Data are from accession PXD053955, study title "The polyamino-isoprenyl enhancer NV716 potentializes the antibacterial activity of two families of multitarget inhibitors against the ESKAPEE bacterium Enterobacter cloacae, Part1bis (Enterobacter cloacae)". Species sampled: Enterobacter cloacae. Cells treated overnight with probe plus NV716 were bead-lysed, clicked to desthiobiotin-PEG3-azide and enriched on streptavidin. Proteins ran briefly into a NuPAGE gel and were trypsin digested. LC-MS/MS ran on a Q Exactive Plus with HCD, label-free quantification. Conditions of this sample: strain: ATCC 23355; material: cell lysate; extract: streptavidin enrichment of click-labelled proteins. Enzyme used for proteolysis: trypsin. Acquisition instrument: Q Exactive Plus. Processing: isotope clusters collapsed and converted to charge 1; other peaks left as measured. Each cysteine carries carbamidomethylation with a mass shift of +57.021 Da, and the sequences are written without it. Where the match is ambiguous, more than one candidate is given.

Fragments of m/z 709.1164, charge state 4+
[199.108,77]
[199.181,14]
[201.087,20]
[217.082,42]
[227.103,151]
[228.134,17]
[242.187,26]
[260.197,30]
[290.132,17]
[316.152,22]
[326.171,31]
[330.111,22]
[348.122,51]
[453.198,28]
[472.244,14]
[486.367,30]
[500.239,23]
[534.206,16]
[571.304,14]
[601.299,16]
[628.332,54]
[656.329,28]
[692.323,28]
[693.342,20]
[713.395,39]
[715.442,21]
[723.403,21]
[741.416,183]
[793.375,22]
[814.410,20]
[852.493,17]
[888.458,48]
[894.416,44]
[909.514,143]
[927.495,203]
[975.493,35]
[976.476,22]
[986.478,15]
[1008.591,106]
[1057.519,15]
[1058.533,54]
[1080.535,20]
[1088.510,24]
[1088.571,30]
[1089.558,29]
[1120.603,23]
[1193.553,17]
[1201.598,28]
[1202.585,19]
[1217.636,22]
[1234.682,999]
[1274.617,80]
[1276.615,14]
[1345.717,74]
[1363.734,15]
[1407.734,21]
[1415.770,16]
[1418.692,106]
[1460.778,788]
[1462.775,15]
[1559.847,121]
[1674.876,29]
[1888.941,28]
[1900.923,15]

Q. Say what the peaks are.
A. 260.197: y2 +IK, 486.367: y4 +LL, 715.442: y6 +ND, 852.493: y7 +H, 909.514: y8 +G, 1008.591: y9 +V, 1234.682: y11 +PE, 1363.734: y12 +E, 1460.778: y13 +P, 1559.847: y14 +V, 1674.876: y15 +D, 888.458: y16^2+ +T, 242.187: b2 +LK, 571.304: b5 +AEE, 628.332: b6 +G, 741.416: b7 +I, 927.495: b8 +W, 1058.533: b9 +M, 1274.617: b11 +TD, 1120.603: y10-NH3, 1217.636: y11-NH3, 1345.717: y12-H2O, 1888.941: y17-H2O, 723.403: b7-H2O, 199.108: int. PE-CO, 201.087: int. AE, 217.082: int. TD, 227.103: int. PE, 316.152: int. TDV, 326.171: int. VPE, 330.111: int. MTD-H2O, 348.122: int. MTD, 453.198: int. PEPE, 534.206: int. WMTD

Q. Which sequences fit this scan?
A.
1. LKAEEGIWMTDVPEPEVGHNDLLIK 0.99

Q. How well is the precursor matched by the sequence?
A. From the calculated m/z, 709.1165, an error of -0.1 ppm follows.

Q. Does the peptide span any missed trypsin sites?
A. Yes, 1: after K2.

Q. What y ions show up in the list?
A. y2, y4, y6, y7, y8, y9, y11, y12, y13, y14, y15 and y16.

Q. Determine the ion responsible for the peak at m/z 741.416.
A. m/z 741.416, ion b7, the first 7 residues (LKAEEGI), charge 1+.